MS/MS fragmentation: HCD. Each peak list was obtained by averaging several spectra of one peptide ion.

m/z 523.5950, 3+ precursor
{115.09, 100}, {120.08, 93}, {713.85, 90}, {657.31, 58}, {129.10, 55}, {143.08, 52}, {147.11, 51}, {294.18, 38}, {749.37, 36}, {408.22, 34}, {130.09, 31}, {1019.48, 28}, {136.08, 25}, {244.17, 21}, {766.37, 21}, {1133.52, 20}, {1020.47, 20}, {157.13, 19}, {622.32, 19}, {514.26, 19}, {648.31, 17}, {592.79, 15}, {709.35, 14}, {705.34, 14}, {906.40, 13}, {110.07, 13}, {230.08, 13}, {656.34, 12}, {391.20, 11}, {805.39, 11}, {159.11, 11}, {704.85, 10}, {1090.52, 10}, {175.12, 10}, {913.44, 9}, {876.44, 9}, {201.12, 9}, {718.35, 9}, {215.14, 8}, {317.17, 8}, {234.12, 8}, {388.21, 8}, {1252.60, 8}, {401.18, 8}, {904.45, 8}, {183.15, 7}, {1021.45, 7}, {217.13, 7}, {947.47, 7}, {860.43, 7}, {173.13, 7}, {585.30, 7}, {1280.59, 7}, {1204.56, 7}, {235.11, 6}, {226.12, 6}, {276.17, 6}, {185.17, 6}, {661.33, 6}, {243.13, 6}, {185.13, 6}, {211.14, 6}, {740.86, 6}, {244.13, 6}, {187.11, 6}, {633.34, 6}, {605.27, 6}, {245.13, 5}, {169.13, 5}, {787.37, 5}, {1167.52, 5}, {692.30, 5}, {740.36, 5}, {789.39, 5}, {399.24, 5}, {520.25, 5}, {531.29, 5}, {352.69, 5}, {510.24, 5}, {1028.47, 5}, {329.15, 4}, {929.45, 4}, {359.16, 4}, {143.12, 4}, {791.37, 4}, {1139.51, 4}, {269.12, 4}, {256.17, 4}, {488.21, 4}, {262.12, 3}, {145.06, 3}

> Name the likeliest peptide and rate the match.
AAIERDFGSVDNFK
Confidence: 0.99

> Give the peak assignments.
a2 115.09, immonium F 120.08, y1-H2O 129.10, y1-NH3 130.09, b2 143.08, int(GS) 145.06, y1 147.11, int(AI-CO) 157.13, int(SV-CO) 159.11, int(AI) 185.13, int(SV) 187.11, int(IE-CO) 215.14, int(GSV-H2O) 226.12, int(DN) 230.08, int(NF-CO) 234.12, int(IE) 243.13, int(GSV) 244.13, b3 256.17, int(NF) 262.12, y2-H2O 276.17, y2 294.18, int(VDN) 329.15, int(GSVD) 359.16, y3-NH3 391.20, int(IER) 399.24, int(ERD) 401.18, y3 408.22, int(IERD) 514.26, y10^2+ 592.79, y5 622.32, y11-H2O^2+ 648.31, b6 656.34, y11^2+ 657.31, y12-H2O^2+ 704.85, y12-NH3^2+ 705.34, y6 709.35, y12^2+ 713.85, y13-H2O^2+ 740.36, y13-NH3^2+ 740.86, y13^2+ 749.37, y7 766.37, b8 860.43, y8 913.44, b9-H2O 929.45, y9 1028.47

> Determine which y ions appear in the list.
y1, y2, y3, y5, y6, y7, y8, y9, y10, y11, y12 and y13.

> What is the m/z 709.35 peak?
m/z 709.35 is due to y6, that is, the last 6 residues (SVDNFK), charge 1+.